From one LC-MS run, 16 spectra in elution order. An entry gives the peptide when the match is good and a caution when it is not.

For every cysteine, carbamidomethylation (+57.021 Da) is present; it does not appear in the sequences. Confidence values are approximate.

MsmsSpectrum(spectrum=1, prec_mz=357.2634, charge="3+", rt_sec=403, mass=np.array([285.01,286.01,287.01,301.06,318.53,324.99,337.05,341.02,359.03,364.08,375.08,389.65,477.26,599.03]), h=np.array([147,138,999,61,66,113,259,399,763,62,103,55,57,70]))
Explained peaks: no ion series assigned
Match: no peptide assigned

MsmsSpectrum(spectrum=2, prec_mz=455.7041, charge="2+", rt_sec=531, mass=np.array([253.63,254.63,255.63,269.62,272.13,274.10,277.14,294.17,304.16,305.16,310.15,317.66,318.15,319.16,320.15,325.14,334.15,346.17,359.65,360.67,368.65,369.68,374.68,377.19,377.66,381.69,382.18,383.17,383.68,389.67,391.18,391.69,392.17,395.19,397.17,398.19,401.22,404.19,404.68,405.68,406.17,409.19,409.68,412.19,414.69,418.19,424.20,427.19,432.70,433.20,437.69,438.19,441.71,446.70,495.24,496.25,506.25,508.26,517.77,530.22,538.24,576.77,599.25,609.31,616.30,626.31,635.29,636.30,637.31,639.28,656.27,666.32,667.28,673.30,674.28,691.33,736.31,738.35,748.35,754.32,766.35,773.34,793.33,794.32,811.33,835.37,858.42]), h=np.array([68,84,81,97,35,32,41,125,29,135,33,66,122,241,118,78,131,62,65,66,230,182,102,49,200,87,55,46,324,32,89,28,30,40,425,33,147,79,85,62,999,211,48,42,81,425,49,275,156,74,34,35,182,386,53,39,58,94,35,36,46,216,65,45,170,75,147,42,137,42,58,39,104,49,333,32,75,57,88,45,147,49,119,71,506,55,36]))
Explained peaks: no ion series assigned
Match: no confident match

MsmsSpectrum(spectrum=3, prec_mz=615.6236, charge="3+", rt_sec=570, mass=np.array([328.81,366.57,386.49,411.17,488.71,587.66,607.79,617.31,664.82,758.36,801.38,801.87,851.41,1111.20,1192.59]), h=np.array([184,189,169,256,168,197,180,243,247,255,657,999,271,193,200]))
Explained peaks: no ion series assigned
Match: unknown

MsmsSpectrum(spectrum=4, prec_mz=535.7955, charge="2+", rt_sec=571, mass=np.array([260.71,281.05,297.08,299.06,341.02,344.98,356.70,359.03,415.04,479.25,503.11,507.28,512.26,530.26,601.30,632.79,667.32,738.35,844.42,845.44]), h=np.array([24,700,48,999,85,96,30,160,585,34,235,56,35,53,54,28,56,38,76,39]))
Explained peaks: no ion series assigned
Match: no reliable match

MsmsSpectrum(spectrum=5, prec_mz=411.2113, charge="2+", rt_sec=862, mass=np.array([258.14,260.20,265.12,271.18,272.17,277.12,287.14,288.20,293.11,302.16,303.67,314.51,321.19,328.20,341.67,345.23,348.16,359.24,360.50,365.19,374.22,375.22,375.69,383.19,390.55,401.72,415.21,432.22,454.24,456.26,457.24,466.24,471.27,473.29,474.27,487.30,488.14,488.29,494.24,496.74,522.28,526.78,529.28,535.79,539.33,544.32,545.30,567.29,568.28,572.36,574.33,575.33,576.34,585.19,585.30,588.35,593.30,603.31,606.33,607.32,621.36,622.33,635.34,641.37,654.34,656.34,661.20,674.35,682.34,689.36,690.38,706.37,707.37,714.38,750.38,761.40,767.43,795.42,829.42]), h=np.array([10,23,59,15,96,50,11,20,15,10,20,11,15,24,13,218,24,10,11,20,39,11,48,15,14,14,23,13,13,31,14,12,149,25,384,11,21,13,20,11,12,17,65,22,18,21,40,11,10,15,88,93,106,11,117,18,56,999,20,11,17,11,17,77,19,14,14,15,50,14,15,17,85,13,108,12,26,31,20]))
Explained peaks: y5 = 603.31 | y4 = 474.27 | y3 = 345.23 | y5-18 = 585.30 | y6 = 750.38 | int(FE) = 277.12 | y6(2+) = 375.69 | y4-18 = 456.26 | y3-17 = 328.20 | b3 = 348.16 | y2 = 288.20 | y2-17 = 271.18 | y4-17 = 457.24 | y5(2+) = 302.16
Match: AFEEGIR, fairly high, 85%

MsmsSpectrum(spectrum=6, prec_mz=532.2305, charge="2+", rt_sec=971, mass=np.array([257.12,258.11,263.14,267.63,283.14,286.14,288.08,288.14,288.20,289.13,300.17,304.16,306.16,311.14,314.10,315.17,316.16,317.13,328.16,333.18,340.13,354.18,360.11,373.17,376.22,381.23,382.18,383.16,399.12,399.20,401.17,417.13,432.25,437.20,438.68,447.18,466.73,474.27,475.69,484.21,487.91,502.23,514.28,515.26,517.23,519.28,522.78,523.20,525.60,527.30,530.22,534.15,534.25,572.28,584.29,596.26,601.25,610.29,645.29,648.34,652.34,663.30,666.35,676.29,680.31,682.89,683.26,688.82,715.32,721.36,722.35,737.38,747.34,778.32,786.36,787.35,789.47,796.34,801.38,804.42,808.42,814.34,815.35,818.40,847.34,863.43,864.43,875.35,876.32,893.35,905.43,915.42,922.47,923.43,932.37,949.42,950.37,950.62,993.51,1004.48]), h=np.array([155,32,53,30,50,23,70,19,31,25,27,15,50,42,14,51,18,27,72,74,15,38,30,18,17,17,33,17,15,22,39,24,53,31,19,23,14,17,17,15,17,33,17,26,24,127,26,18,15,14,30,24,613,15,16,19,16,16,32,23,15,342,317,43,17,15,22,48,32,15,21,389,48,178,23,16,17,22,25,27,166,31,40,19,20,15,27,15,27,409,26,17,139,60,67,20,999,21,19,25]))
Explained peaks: no ion series assigned
Match: no confident match
Part of the spectrum fits: AANAAFSVEGK, 2+, precursor 532.77. Ions: b3 = 257.12 | b4 = 328.16 | y3 = 333.18 | b5 = 399.20 | y5 = 519.28 | y6 = 666.35 | y7 = 737.38 | y8 = 808.42 | y9 = 922.47

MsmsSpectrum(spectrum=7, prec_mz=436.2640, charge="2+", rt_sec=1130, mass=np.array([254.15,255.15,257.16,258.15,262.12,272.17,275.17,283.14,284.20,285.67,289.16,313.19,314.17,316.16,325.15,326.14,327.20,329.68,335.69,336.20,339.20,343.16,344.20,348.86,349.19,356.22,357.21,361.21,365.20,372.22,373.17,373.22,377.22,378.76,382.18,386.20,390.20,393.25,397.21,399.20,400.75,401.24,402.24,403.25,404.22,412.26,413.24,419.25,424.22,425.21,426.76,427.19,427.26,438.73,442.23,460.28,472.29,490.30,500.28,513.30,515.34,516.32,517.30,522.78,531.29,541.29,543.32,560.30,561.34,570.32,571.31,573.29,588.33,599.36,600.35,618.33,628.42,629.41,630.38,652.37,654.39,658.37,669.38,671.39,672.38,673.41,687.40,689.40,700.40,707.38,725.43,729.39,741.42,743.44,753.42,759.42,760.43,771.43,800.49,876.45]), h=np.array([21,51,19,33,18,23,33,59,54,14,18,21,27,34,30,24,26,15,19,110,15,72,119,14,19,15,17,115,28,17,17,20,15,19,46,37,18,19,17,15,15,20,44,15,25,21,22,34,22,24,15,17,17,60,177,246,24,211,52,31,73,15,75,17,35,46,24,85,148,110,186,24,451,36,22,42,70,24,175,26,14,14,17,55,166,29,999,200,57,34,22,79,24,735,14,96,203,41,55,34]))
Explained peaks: y6 = 687.40 | y5 = 588.33 | y4 = 460.28 | y5-17 = 571.31 | int(VQVD) = 442.23 | y6(2+) = 344.20 | y3 = 361.21 | y5-18 = 570.32 | int(QVD) = 343.16 | y7 = 800.49 | b3 = 284.20 | int(VDV) = 314.17 | int(VQV) = 327.20 | b7 = 725.43 | b4 = 412.26 | y6-17(2+) = 335.69 | y6-18 = 669.38 | parent-18(2+) = 427.26 | y7(2+) = 400.75 | y5-18(2+) = 285.67
Match: ALVQVDVK, medium, 80%
Looks chimeric with: LAQAPFVK, 2+, precursor 437.26. Ions: b3 = 313.19 | y3 = 393.25 | y4 = 490.30 | y5 = 561.34 | y6 = 689.40 | y7 = 760.43

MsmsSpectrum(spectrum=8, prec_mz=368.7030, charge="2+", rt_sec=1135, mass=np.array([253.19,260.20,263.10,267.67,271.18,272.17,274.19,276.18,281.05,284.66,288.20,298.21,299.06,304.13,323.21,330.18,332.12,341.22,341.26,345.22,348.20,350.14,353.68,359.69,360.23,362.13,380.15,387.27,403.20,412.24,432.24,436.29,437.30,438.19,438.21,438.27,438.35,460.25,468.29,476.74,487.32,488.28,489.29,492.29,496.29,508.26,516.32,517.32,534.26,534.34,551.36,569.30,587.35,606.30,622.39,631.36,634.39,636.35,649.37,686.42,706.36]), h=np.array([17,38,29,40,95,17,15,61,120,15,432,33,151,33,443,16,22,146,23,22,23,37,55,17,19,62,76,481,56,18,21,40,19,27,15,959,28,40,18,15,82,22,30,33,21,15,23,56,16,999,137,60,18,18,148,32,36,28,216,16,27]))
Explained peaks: no ion series assigned
Match: none found

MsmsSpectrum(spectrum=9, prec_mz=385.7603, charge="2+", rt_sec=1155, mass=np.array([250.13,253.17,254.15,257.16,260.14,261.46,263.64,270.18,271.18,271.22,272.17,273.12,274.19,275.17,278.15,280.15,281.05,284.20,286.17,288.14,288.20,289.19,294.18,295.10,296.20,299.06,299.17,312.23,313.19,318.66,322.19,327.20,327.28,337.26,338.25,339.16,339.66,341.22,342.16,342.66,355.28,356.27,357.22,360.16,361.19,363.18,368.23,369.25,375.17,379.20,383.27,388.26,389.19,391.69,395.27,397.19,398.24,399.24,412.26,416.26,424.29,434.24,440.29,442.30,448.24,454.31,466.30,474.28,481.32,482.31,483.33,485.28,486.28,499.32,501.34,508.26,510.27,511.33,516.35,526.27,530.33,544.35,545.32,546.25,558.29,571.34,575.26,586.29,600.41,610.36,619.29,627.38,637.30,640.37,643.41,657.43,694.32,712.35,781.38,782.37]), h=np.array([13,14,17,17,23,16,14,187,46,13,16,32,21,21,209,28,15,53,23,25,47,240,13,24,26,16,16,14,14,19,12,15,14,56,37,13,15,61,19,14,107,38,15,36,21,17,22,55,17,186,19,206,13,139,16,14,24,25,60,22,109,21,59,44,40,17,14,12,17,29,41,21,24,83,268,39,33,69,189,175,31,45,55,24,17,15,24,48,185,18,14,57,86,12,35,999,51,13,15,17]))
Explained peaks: no ion series assigned
Match: no reliable match
Part of the spectrum fits: KLLSGQFTMK, 3+, precursor 384.89. Ions: y2 = 278.15 | y3 = 379.20 | b4 = 442.30 | b5 = 499.32 | y4 = 526.27 | b6 = 627.38

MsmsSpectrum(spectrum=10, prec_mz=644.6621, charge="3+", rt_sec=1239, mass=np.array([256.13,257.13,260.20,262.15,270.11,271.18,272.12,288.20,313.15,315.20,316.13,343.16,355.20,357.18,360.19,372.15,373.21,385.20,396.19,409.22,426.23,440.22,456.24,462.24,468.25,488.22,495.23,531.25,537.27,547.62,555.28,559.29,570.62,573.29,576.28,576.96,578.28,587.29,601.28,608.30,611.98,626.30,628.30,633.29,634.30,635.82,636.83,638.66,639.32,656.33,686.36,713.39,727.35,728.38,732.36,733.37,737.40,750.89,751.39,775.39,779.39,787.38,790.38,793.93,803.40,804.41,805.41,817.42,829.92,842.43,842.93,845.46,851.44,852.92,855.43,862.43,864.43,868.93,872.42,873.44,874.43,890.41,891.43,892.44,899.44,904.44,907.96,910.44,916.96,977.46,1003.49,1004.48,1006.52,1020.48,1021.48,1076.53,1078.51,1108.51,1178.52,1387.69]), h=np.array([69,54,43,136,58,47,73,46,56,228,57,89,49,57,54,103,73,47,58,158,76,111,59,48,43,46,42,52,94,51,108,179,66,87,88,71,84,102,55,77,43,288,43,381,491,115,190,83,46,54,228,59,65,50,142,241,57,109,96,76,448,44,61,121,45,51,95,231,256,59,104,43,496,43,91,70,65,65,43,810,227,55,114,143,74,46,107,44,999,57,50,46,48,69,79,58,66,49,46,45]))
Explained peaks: y16(2+) = 916.96 | y15(2+) = 873.44 | y13(2+) = 779.39 | y14(2+) = 829.92 | y11(2+) = 686.36 | y10(2+) = 636.83 | y12(2+) = 750.89 | y16-18(2+) = 907.96 | y9(2+) = 587.29 | parent-18(3+) = 638.66 | b3-18 = 256.13 | y15-18(2+) = 864.43 | int(NVLE) = 456.24 | b4-18 = 357.18
Match: VSSTGEVVEEERNVLER, high, 99%

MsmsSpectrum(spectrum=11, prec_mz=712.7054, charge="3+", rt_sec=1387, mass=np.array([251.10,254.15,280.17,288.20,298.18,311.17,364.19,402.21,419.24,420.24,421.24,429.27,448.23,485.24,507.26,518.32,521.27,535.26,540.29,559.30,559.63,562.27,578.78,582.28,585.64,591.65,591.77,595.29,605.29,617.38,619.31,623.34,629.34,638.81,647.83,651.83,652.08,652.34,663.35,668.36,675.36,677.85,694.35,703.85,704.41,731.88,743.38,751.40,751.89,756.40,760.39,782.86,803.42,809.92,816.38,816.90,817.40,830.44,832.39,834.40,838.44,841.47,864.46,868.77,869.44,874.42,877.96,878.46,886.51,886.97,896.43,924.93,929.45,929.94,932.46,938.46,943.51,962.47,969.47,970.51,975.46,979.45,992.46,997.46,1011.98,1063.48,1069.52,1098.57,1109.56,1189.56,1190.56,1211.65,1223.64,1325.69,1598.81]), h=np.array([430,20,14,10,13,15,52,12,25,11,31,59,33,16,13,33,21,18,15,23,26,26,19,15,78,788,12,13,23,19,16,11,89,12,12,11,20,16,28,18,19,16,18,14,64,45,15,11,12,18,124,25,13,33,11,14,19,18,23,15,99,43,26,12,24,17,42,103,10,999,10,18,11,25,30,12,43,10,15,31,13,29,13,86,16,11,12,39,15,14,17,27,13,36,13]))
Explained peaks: no ion series assigned
Match: unknown

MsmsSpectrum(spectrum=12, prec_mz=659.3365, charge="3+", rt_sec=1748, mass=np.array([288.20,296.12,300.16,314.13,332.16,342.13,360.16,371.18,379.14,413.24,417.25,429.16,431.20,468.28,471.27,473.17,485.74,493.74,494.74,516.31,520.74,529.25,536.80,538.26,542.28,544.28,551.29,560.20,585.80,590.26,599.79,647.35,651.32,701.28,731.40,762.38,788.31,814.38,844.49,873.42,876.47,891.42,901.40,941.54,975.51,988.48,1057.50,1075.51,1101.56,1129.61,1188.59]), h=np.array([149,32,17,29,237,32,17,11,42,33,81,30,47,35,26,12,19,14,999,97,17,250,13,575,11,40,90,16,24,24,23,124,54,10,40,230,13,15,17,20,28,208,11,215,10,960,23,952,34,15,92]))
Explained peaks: no ion series assigned
Match: no confident match
Part of the spectrum fits: MLSPEDMVELR, 2+, precursor 660.32. Ions: y2 = 288.20 | b3 = 332.16 | y3 = 417.25 | y4 = 516.31 | y5 = 647.35 | y6 = 762.38 | y7 = 891.42 | y8 = 988.48 | y9 = 1075.51 | y10 = 1188.59

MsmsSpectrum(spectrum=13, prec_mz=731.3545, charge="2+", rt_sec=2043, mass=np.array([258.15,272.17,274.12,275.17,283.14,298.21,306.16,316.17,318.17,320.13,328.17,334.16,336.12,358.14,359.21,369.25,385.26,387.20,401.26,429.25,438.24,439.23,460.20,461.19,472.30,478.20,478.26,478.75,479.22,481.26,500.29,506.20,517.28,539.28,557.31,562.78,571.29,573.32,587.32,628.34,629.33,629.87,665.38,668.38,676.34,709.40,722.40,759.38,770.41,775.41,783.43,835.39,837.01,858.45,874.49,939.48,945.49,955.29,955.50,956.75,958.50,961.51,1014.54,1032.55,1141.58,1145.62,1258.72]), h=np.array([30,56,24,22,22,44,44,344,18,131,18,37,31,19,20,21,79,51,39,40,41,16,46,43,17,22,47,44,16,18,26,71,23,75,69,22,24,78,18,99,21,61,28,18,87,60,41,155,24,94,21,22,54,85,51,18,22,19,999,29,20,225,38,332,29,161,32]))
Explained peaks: no ion series assigned
Match: unidentified

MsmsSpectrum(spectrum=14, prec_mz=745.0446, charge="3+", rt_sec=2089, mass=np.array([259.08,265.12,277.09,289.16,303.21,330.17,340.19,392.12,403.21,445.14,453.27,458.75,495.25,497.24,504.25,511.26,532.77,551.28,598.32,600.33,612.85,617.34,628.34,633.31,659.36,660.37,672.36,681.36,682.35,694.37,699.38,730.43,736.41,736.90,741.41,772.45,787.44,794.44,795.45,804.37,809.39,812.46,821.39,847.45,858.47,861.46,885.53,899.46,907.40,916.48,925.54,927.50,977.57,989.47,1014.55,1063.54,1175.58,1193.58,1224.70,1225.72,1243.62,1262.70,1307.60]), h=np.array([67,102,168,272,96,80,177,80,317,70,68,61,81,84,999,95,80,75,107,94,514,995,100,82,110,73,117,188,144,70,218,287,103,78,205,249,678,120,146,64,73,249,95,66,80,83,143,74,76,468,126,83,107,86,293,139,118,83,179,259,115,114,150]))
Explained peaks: no ion series assigned
Match: no reliable match
Part of the spectrum fits: TLDQGLALLDEM[+15.9949]EGLLTNNR, 3+, precursor 744.71. Ions: y2 = 289.16 | b3 = 330.17 | y3 = 403.21 | y4 = 504.25 | y5 = 617.34 | y7 = 787.44 | y8 = 916.48 | b9 = 925.54

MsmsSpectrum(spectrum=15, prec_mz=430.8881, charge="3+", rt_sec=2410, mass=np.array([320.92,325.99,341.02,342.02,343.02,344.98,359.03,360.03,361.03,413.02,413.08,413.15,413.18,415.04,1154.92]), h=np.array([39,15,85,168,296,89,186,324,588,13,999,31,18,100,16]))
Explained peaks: no ion series assigned
Match: not identified

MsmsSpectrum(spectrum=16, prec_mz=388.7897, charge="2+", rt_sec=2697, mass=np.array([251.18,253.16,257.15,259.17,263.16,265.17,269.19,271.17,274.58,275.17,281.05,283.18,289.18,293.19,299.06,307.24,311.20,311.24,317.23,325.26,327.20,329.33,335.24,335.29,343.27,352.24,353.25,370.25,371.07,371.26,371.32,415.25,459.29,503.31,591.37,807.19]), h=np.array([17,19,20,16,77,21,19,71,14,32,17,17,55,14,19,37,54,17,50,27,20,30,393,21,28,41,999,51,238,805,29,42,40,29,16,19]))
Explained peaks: no ion series assigned
Match: no confident match

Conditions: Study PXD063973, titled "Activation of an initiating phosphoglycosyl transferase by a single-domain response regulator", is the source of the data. The sample originates from Myxococcus xanthus DK 1622. Recorded for this sample: strain: DK1622 background; material: cells. Proteolytic enzyme: trypsin. Fragment spectra were generated by HCD and measured on Orbitrap Exploris 480.